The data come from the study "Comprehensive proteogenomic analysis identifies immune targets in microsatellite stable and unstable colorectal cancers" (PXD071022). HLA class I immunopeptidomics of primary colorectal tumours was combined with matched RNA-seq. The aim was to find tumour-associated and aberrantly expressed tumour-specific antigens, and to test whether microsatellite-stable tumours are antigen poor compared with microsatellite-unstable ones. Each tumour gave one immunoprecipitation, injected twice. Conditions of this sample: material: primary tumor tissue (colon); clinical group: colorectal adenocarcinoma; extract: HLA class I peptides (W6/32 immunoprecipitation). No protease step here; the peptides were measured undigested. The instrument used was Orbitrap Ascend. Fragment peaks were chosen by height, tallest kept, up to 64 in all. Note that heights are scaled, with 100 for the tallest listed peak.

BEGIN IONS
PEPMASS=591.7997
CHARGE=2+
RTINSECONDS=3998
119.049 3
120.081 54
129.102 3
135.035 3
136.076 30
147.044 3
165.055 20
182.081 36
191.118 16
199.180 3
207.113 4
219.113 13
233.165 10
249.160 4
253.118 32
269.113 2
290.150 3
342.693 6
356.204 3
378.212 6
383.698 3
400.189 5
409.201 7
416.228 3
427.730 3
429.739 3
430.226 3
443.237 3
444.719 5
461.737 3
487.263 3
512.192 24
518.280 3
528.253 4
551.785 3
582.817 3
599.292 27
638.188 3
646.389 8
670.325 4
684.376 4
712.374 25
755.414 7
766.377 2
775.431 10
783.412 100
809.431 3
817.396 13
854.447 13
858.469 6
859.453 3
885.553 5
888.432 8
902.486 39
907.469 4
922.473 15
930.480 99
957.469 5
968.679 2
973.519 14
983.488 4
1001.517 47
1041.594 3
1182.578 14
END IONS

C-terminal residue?
Tyrosine, symbol Y.

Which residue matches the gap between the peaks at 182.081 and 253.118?
The gap is 71.037, which matches alanine (A), residue mass 71.037.

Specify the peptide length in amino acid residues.
The peptide has 10 residues.

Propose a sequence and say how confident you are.
1) AQRQDIAFAY, 99%

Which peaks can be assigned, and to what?
imm F at 120.081; imm Y at 136.076; y1+ at 182.081; internal AF-CO at 191.118; internal AF at 219.113; y2+ at 253.118; internal AFA at 290.150; b3+ at 356.204; b7-NH3++ at 383.698; y3+ at 400.189; internal QRQD at 528.253; b5+ at 599.292; a6+ at 684.376; b6+ at 712.374; a7+ at 755.414; b7+ at 783.412; a8+ at 902.486; b8+ at 930.480; a9+ at 973.519; y8+ at 983.488; b9+ at 1001.517

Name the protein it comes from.
Annexin A2 (ANXA2, P07355), residues 66 to 75.